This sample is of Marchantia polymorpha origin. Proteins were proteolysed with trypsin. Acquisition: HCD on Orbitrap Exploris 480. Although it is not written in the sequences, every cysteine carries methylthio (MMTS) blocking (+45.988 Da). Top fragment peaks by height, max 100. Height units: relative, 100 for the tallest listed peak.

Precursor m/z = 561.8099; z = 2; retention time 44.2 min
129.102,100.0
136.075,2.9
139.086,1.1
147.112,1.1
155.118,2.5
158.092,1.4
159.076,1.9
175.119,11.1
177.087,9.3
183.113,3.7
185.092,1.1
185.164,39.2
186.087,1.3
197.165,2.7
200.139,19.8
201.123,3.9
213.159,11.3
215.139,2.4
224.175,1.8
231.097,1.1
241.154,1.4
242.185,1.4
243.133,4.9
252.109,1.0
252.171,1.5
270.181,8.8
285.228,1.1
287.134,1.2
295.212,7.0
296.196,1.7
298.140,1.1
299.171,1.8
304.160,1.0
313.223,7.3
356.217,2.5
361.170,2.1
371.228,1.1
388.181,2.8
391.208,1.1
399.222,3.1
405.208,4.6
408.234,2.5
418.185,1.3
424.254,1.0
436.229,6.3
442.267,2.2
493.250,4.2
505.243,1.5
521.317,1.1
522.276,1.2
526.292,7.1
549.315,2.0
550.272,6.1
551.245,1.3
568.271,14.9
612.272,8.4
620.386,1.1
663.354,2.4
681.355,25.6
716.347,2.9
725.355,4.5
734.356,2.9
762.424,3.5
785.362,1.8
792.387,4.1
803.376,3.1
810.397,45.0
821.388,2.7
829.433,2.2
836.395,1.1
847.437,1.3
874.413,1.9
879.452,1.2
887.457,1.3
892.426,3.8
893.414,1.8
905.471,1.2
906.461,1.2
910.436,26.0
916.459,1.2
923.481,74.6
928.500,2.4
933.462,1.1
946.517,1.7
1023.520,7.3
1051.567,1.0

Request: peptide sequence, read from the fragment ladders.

Precursor neutral mass is 1121.605 Da (m/z 561.8099, charge state 2+).

With water plus a proton (19.018) as the starting point, the y ladder from the C-terminus reads:
y1 175.119: +156.101 = R
y2 304.160: +129.041 = E
y3 405.208: +101.048 = T
y4 568.271: +163.063 = Y
y5 681.355: +113.084 = L/I
y6 810.397: +129.042 = E
y7 923.481: +113.084 = L/I
y8 1051.567: +128.086 = K
Subtract the last y ion from the whole peptide (MH+): 71.05 = A

We read the b series from the N-terminus, starting from a proton (1.007):
b2 200.139: +199.132 = possibly A + K (order not shown)
b3 313.223: +113.084 = L/I
b4 442.267: +129.044 = E

It matches AKLELYTER, which is 1121.608 Da by calculation. The ladders do not distinguish L from I.

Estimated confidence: firm, 99%
Matched peaks: 136.08 = imm. Y | 158.09 = y1-NH3 | 175.12 = y1 | 183.11 = b2-NH3 | 200.14 = b2 | 215.14 = int LE-CO | 231.10 = int TE | 242.19 = int KL | 243.13 = int LE | 285.23 = a3 | 287.13 = y2-NH3 | 295.21 = b3-H2O | 296.20 = b3-NH3 | 304.16 = y2 | 313.22 = b3 | 356.22 = int LEL | 371.23 = int KLE | 388.18 = y3-NH3 | 405.21 = y3 | 424.25 = b4-H2O | 442.27 = b4 | 526.29 = y8++ | 551.25 = y4-NH3 | 568.27 = y4 | 681.36 = y5 | 792.39 = y6-H2O | 810.40 = y6 | 905.47 = y7-H2O | 906.46 = y7-NH3 | 923.48 = y7 | 1051.57 = y8